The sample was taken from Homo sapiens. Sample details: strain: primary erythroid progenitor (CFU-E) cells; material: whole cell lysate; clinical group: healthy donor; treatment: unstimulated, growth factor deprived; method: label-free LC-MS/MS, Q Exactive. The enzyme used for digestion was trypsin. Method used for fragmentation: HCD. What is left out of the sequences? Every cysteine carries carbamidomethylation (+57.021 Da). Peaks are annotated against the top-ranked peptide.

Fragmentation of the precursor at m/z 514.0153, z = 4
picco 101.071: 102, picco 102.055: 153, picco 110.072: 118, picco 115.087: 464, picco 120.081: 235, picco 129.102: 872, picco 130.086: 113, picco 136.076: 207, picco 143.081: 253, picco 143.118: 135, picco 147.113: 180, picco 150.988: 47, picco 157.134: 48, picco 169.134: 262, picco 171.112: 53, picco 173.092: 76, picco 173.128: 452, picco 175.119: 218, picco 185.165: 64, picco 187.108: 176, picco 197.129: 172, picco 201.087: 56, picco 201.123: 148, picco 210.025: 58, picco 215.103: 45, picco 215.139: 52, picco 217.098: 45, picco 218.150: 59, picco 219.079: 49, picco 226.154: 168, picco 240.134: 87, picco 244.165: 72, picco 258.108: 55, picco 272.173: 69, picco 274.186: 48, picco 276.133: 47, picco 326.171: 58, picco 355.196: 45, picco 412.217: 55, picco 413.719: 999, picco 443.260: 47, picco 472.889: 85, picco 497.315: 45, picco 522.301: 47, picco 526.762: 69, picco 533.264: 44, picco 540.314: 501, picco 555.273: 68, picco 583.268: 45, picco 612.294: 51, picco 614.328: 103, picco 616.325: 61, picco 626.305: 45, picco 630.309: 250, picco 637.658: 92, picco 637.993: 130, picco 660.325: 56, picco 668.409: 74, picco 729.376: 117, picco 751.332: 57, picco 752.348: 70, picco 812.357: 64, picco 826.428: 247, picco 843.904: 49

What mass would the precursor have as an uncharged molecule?
The m/z less the proton mass (1.00728), all multiplied by 4, is 2052.032 Da.

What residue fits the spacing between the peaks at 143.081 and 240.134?
Delta = 97.053; match: proline (P) (residue mass 97.053).

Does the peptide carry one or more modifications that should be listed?
Yes, this peptide has oxidation on M10.

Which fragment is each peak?
* 147.113 = y1 +K
* 218.150 = y2 +A
* 443.260 = y4 +PQ
* 540.314 = y5 +P
* 668.409 = y6 +K
* 614.328 = y11++
* 637.658 = y17+++
* 143.081 = b2 +AA
* 240.134 = b3 +P
* 129.102 = y1-H2O
* 130.086 = y1-NH3
* 201.123 = y2-NH3
* 115.087 = a2
* 355.196 = int(PKE)
* 555.273 = int(PKEEA)
* 101.071 = imm Q
* 102.055 = imm E
* 637.993 = y17+++ M+1

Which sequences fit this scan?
{"AAPKEEAEAM[Oxidation]NNLKPPQAK": "confident, 99%"}

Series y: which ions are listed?
y1, y2, y4, y5, y6, y11 and y17.